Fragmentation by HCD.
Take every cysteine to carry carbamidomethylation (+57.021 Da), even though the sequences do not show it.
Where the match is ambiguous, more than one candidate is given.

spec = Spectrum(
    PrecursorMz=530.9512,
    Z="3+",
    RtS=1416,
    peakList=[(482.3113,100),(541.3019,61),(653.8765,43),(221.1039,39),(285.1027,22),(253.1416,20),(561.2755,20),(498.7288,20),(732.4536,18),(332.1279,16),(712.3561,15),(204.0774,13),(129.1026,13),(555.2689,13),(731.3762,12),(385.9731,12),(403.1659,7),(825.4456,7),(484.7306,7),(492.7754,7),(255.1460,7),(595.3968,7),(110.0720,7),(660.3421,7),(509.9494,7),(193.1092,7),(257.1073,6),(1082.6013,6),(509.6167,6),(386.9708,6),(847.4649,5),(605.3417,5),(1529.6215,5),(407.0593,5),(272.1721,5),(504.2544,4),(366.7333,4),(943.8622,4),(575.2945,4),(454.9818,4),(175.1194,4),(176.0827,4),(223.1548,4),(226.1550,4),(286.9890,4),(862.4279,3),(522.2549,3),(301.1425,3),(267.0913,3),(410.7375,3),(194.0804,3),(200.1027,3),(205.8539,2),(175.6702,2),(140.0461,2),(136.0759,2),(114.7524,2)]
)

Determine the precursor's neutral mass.
Evaluating 3 × (m/z − 1.00728) gives 1589.832 Da.

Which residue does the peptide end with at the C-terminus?
Arginine, written R.

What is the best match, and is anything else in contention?
M[Oxidation]HPKPHDHIPLPR
Estimated confidence: firm, 99%

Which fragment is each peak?
110.0720 (immonium H); 175.1194 (y1); 221.1039 (b2-CH4SO); 226.1550 (int. PK); 255.1460 (y2-NH3); 257.1073 (a2); 267.0913 (b2-H2O); 272.1721 (y2); 285.1027 (b2); 366.7333 (y6++); 482.3113 (y4); 492.7754 (y8++); 498.7288 (b8++); 509.6167 (precursor-CH4SO+++); 509.9494 (precursor-CH4SO+++ iso1); 541.3019 (y9++); 555.2689 (b9++); 575.2945 (int. PKPHD); 595.3968 (y5); 605.3417 (y10++); 653.8765 (y11++); 660.3421 (b11++); 712.3561 (int. PKPHDH); 732.4536 (y6)

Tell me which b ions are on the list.
b2, b8, b9 and b11.

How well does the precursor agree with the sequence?
Theoretical m/z = 530.9489, thus error = +4.3 ppm.